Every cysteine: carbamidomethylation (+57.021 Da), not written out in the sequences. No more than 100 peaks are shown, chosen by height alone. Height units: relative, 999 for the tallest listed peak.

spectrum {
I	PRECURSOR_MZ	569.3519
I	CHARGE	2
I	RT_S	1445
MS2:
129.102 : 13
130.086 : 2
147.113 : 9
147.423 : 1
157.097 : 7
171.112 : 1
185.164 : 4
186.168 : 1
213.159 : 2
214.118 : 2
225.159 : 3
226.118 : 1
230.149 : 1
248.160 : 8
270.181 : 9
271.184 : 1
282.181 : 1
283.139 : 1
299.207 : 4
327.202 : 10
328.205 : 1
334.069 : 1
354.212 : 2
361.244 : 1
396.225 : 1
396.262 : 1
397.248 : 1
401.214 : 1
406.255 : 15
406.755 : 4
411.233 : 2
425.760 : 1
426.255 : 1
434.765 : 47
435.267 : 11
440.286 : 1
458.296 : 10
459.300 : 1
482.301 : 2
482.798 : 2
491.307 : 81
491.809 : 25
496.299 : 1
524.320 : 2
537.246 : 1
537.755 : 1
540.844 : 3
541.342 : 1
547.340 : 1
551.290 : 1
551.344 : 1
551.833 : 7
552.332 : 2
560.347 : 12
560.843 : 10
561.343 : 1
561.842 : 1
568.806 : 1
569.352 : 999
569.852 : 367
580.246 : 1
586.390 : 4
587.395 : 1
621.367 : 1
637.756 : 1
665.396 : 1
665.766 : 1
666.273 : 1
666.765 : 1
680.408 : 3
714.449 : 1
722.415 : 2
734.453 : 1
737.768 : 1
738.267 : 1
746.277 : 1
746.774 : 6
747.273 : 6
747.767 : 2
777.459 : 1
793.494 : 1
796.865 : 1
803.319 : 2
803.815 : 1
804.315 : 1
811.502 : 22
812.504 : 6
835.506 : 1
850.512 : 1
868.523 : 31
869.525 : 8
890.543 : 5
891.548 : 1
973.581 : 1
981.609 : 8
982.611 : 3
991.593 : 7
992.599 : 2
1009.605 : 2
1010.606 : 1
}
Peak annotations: precursor^2+ = 569.352 | precursor^2+ M+1 = 569.852 | y9^2+ = 491.307 | y8^2+ = 434.765 | y8 = 868.523 | y9^2+ M+1 = 491.809 | y7 = 811.502 | y7^2+ = 406.255 | a2 = 129.102 | precursor-H2O^2+ = 560.347 | y8^2+ M+1 = 435.267 | y4 = 458.296 | b4 = 327.202 | y1 = 147.113 | b3 = 270.181 | y9 = 981.609 | y2 = 248.160 | y8 M+1 = 869.525 | b2 = 157.097 | b10 = 991.593 | y7 M+1 = 812.504 | b9 = 890.543 | int. VL-CO = 185.164 | a4 = 299.207 | y5 = 586.390 | y7^2+ M+1 = 406.755 | b7 = 680.408 | y9 M+1 = 982.611 | y10^2+ = 540.844 | b10 M+1 = 992.599 | y9-H2O^2+ = 482.301 | int. VL = 213.159 | y1-NH3 = 130.086 | int. GPQK = 411.233 | int. PQK = 354.212 | y8-H2O = 850.512 | b9 M+1 = 891.548 | y7-H2O^2+ = 397.248 | y2-H2O = 230.149 | y8-H2O^2+ = 425.760 | b10^2+ = 496.299 | y6 = 714.449 | y8-NH3^2+ = 426.255 | y10^2+ M+1 = 541.342 | int. LG = 171.112 | b4 M+1 = 328.205 | y4-H2O = 440.286 | y7-H2O = 793.494 | int. PQ = 226.118 | y5 M+1 = 587.395 | b10-H2O = 973.581 | int. GPQ = 283.139 | int. PQKPLT = 665.396 | y3 = 361.244 | y4 M+1 = 459.300 | int. LGPQ = 396.225 | b3 M+1 = 271.184 | b8 = 777.459 | int. VL-CO M+1 = 186.168
Putative peptide: GVLGPQKPLTK, probability 0.99
Mods: none; Formula: C52H92N14O14; Precursor error: -2.2 ppm; Share of listed intensity explained: 96%; Cleavages seen: 10 of 10; Residues the ladder does not order: none

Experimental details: Experimental condition: run type: standard. The method of fragmentation was HCD. The sample consists of synthetic peptides.